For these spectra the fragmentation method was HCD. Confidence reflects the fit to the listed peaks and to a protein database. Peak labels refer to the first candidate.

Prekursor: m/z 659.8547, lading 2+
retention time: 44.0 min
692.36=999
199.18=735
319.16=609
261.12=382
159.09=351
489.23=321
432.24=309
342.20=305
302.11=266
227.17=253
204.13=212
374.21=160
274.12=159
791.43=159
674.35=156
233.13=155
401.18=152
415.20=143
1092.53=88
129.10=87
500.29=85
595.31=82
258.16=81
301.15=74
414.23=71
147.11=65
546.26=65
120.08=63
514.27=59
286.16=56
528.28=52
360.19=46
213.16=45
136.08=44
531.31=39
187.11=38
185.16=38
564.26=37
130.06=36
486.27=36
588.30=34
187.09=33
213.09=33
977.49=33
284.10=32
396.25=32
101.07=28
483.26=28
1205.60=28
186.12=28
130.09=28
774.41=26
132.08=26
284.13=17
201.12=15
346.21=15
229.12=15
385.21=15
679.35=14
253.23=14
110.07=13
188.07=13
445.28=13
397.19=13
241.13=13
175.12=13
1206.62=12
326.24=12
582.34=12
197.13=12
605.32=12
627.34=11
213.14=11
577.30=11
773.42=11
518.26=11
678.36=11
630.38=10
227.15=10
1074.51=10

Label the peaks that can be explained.
129.10  y_1-H2O+
130.09  y_1-NH3+
136.08  Imm-Y
147.11  y_1+
159.09  Imm-W
186.12  y_2-H2O+
187.11  y_2-NH3+
197.13  internal-VP
199.18  a_2+
201.12  internal-LD-CO
204.13  y_2+
227.17  b_2+
229.12  internal-LD
233.13  internal-PY-CO
258.16  internal-WV-CO
261.12  internal-PY
274.12  internal-DW-CO
286.16  internal-WV
301.15  y_3-H2O+
302.11  internal-DW
319.16  y_3+
342.20  b_3+
360.19  internal-VPY
374.21  internal-PYI
401.18  internal-DWV
414.23  y_4-H2O+
415.20  internal-LDW
432.24  y_4+
489.23  internal-PYIN[+0.9840]
500.29  a_4+
514.27  internal-LDWV
528.28  b_4+
546.26  internal-PYIN[+0.9840]G
595.31  y_5+
627.34  b_5+
692.36  y_6+
774.41  y_7-NH3+
791.43  y_7+
1092.53  y_9+

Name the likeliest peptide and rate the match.
1) ILDWVPYIN[+0.9840]GK | 99%

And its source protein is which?
Cytochrome b-c1 complex subunit 10 (UQCR11, O14957), residues 41 to 51.